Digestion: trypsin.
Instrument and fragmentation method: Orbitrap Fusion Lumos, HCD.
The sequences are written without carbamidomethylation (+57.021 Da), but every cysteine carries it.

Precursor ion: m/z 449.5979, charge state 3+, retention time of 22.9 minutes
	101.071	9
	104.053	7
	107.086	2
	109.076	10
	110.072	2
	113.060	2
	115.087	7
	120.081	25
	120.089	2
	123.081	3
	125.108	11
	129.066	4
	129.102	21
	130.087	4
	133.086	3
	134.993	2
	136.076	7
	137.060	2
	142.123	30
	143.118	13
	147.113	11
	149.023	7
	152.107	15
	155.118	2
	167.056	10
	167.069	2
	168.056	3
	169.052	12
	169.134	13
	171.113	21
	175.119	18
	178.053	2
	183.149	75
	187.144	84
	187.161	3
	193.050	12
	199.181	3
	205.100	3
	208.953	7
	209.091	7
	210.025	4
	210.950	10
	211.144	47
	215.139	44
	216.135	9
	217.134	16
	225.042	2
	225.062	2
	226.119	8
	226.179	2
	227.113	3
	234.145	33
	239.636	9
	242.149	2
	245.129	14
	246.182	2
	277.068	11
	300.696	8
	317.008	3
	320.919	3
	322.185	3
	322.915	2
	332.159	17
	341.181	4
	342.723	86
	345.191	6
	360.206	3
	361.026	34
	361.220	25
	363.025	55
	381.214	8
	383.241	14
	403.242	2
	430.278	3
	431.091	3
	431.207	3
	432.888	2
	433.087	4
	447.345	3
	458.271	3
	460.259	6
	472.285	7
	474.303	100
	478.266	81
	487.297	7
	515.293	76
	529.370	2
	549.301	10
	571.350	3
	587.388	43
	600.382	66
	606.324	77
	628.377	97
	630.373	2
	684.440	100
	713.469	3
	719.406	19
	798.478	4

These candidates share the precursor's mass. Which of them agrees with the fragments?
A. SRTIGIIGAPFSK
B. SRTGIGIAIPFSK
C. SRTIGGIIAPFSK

SRTIGIIGAPFSK, labeled A. In terms of matched b and y ions, the counts are 15 for A, 8 for B and 11 for C.

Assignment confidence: near certain
Fragment annotation: 120.081 imm F, 129.102 y1-H2O, 130.087 y1-NH3, 147.113 y1, 216.135 y2-H2O, 226.119 internal GAP, 227.113 b2-NH3, 234.145 y2, 239.636 y4 2+, 242.149 internal IGA, 332.159 internal PFS, 345.191 b3, 360.206 y7 2+, 381.214 y3, 430.278 a4, 458.271 b4, 460.259 y4-H2O, 478.266 y4, 487.297 a5, 515.293 b5, 549.301 y5, 600.382 a6, 606.324 y6, 628.377 b6, 630.373 y12 2+, 719.406 y7, 798.478 b8